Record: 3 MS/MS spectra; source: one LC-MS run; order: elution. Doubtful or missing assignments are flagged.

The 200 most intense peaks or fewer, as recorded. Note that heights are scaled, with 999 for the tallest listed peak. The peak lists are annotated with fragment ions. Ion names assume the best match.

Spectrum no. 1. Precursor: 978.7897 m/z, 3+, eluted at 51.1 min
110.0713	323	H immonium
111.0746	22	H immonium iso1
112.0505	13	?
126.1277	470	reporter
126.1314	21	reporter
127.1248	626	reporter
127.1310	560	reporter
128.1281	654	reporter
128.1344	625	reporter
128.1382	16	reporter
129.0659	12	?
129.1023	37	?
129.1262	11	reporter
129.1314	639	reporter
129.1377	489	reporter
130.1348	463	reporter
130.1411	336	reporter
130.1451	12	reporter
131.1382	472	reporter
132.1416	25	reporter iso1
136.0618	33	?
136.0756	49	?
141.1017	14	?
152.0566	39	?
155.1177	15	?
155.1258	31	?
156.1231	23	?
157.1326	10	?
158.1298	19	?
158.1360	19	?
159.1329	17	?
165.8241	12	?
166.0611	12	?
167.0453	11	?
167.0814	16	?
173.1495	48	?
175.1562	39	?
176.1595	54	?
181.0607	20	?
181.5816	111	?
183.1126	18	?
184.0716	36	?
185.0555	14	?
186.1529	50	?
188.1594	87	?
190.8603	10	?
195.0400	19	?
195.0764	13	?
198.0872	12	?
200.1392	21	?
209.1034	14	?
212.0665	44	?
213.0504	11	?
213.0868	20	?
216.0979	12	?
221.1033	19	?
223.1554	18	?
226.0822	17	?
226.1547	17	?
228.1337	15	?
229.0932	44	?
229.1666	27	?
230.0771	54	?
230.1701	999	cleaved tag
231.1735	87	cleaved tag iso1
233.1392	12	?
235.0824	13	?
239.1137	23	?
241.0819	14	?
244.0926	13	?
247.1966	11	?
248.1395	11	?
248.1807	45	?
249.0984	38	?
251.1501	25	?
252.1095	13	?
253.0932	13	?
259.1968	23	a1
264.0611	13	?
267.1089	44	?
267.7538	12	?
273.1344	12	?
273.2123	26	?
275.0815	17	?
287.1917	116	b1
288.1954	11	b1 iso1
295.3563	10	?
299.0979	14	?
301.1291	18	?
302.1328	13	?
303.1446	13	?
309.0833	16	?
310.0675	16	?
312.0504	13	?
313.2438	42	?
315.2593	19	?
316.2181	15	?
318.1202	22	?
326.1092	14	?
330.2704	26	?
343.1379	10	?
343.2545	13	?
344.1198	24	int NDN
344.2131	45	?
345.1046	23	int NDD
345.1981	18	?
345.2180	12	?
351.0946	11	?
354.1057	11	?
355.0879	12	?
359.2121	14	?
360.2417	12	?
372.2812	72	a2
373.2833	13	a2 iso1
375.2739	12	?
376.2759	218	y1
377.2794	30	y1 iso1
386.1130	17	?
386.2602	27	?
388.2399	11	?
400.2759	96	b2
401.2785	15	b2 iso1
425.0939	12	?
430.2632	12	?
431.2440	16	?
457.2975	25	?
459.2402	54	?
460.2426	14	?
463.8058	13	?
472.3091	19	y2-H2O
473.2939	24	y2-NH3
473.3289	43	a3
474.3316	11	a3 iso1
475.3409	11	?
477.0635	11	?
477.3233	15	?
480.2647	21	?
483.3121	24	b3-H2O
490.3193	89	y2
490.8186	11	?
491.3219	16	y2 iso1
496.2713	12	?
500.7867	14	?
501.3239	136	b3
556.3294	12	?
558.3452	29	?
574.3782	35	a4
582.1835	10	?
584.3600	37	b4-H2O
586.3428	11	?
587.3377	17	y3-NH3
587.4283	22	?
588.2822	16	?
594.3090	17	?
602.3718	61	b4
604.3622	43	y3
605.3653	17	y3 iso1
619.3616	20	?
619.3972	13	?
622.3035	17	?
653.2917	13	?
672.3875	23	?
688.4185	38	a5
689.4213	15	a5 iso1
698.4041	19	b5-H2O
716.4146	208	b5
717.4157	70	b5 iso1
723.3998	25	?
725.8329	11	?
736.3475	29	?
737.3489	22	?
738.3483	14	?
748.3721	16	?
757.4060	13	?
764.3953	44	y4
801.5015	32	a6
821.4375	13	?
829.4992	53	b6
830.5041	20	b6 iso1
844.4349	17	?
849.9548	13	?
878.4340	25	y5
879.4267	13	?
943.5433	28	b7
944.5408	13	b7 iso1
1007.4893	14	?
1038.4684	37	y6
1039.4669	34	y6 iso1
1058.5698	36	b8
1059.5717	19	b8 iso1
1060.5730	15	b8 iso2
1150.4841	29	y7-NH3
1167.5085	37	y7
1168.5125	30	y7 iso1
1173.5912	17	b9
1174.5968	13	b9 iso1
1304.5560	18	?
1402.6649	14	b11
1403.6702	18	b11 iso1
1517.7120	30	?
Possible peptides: {"(+229.16)-GLTTNINDDNDNLHEC(+57.02)NC(+57.02)NNK(+229.16) picked at isotope +1": "95%"}
Bonds covered: 17 of 20

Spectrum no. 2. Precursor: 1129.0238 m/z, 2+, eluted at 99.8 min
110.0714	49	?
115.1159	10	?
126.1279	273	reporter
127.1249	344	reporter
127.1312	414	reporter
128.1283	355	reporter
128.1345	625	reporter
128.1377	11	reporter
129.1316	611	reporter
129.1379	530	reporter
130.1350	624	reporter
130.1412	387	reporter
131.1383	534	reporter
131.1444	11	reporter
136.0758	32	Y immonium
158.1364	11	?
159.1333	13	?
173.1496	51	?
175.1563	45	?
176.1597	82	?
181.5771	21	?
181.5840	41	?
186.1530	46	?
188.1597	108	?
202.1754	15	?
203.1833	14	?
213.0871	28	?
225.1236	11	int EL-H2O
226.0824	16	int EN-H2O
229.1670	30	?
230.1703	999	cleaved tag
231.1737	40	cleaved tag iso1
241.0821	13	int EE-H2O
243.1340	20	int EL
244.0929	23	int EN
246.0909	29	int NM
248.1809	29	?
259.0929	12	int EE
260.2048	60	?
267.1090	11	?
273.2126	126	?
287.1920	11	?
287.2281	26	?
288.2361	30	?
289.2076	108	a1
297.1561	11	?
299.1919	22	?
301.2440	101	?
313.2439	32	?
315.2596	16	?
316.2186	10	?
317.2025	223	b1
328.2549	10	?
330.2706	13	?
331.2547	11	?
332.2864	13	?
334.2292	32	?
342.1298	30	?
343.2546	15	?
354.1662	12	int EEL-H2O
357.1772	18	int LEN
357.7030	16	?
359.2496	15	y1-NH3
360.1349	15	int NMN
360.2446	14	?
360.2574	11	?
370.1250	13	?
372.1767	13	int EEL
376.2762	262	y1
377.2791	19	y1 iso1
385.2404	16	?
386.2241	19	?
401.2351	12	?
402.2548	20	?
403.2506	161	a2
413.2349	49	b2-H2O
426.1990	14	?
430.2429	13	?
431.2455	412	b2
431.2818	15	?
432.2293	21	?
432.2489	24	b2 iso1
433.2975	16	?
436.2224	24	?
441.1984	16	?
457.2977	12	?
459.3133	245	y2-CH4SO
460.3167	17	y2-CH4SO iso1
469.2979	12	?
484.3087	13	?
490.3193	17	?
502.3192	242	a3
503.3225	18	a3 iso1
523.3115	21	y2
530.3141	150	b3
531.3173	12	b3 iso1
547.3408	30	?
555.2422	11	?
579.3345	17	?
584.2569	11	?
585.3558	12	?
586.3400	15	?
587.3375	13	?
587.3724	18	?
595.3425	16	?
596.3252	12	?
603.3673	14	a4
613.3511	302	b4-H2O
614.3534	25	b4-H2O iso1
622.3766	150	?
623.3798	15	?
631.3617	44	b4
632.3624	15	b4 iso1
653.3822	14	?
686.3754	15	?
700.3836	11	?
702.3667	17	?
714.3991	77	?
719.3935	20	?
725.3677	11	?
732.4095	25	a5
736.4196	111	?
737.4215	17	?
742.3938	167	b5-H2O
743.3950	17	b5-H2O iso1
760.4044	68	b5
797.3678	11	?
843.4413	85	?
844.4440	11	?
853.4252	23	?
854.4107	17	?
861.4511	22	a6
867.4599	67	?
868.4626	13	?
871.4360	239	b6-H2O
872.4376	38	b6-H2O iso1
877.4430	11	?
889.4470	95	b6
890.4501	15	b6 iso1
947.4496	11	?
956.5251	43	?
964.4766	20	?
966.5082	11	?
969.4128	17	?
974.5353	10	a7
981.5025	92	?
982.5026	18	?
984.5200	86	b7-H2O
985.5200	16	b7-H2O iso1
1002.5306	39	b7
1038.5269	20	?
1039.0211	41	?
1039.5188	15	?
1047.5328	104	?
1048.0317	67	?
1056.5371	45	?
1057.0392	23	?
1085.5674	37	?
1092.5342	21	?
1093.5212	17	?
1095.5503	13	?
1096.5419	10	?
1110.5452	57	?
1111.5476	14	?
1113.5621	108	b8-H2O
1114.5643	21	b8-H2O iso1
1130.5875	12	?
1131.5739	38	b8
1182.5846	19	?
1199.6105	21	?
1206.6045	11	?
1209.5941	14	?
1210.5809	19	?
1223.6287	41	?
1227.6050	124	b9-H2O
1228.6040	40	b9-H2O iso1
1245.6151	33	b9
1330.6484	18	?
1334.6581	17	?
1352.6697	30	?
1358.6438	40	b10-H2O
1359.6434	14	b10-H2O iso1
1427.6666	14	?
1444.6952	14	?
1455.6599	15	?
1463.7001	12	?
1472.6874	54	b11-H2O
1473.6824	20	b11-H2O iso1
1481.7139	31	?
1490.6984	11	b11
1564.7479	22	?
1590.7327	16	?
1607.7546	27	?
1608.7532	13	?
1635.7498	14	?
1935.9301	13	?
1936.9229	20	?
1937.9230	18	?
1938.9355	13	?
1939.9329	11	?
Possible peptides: {"(+229.16)-SNVTEELENMNY(+79.97)M(+15.99)K(+229.16) picked at isotope +1": "95%"}
Bonds covered: 12 of 13

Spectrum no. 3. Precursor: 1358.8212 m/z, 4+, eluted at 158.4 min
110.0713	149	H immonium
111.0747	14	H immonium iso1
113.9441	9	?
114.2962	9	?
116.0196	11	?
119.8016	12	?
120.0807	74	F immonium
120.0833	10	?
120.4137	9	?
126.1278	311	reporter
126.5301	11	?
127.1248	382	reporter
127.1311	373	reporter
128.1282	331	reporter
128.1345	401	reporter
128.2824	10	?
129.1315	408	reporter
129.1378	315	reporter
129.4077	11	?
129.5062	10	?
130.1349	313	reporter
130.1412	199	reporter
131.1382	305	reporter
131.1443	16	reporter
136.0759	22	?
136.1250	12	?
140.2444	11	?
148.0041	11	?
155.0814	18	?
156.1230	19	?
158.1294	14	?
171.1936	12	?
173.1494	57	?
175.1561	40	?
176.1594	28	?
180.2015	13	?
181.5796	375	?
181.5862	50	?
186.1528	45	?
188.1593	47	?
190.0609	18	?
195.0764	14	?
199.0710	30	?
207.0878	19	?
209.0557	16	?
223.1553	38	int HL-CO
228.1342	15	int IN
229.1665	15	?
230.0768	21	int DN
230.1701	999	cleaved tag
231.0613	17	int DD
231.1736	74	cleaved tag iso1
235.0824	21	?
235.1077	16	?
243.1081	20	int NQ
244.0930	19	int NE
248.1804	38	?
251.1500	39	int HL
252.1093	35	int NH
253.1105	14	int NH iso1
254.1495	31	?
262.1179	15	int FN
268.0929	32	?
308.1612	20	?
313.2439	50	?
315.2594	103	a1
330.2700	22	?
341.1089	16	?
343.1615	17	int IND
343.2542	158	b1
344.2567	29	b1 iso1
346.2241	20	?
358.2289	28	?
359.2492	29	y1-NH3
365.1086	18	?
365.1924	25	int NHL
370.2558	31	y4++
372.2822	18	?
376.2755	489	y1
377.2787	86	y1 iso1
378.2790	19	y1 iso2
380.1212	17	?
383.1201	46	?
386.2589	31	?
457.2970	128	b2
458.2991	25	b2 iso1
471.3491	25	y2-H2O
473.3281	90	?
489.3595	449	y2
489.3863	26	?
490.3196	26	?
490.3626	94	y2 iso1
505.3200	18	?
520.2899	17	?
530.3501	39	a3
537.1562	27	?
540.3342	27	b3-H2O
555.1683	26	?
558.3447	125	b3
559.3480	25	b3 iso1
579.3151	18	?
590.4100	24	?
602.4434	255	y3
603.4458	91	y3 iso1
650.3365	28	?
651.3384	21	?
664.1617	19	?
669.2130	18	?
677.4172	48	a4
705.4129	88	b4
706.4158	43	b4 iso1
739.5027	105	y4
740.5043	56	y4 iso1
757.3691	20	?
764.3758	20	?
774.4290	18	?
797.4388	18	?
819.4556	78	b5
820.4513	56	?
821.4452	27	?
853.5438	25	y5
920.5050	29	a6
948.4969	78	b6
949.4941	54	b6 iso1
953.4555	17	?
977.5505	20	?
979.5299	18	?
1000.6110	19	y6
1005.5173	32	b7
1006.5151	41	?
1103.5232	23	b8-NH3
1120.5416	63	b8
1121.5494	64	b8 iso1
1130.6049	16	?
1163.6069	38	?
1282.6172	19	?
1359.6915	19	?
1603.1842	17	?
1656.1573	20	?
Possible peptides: {"(+229.16)-INTFNEGDT(+79.97)S(+79.97)DDGDNQINDINK(+229.16)LS(+79.97)DNNES(+79.97)EDDDFNHLIK(+229.16)": "70%"}

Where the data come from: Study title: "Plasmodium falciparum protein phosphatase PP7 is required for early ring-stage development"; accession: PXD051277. This one is from Plasmodium falciparum 3D7. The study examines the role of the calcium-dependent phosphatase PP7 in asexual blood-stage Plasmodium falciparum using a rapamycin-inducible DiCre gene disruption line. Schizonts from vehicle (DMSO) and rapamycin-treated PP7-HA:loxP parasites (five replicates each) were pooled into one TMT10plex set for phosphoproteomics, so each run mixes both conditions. Cleavage enzyme: trypsin. Spectra were acquired by HCD fragmentation; the instrument was Orbitrap Eclipse.